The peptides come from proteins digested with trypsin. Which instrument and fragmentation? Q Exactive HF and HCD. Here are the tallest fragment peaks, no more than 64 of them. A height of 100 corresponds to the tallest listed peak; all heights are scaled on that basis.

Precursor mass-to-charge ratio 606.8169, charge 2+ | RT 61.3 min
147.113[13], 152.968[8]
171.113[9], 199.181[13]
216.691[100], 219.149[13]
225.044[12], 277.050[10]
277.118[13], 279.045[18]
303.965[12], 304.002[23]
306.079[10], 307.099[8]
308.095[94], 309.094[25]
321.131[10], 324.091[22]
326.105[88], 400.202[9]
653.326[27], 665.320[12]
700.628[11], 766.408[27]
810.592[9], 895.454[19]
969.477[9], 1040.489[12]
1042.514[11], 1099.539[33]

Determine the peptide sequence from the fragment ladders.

The 2+ precursor at m/z 606.8169 corresponds to a neutral mass of 1211.619 Da.

y ions, from the C-terminus, starting at water plus a proton (19.018):
y1 147.113: +128.095 = K
y? 653.326: +506.213 = a gap, left open
y? 766.408: +113.082 = L/I
y? 895.454: +129.046 = E
y? 1042.514: +147.060 = F
y? 1099.539: +57.025 = G
Gap between the last y ion and the whole peptide (MH+): 113.09 = L/I

These singly charged ions give only part of the sequence: LGFEL[506.213]K. Each L may be isoleucine.

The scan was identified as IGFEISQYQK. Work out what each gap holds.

506.213 = SQYQ (calculated 506.213)
Total: 1211.619 Da calculated, 1211.619 Da from the precursor.

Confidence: confident, 99%
Explained peaks:
mz,ion
147.11,y1
171.11,b2
653.33,y5
766.41,y6
895.45,y7
1042.51,y8
1099.54,y9